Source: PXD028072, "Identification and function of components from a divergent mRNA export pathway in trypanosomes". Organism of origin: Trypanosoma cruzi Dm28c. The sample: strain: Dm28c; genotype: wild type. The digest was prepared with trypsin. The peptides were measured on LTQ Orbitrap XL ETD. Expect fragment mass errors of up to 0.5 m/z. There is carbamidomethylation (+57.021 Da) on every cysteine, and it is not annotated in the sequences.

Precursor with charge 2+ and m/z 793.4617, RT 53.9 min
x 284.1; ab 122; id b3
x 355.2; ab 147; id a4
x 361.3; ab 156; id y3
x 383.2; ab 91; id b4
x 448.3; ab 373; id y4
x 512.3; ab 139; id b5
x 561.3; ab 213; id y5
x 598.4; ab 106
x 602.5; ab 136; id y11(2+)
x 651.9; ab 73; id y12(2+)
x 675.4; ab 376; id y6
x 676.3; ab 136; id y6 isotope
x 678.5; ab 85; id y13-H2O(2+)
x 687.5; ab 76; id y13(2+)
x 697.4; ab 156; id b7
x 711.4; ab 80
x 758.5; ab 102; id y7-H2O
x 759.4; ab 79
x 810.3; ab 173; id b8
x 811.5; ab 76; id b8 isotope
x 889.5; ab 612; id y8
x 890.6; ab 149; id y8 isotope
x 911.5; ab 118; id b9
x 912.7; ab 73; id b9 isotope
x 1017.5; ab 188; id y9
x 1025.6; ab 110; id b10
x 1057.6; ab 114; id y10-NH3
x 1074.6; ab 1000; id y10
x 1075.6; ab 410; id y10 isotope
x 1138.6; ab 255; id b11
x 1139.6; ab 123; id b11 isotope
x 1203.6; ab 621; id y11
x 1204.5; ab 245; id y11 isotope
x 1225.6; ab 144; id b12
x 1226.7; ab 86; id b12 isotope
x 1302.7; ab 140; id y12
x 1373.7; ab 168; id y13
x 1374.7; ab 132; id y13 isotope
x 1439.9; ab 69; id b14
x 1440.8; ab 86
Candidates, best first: {"LVAVEGQLTNISTLK": "very high"}
Formula: C70H124N18O23
Monoisotopic mass: 1584.9087 Da
Bond coverage: 12 of 14
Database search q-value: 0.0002
Organism: Trypanosoma cruzi
Neutral mass: 1584.909 Da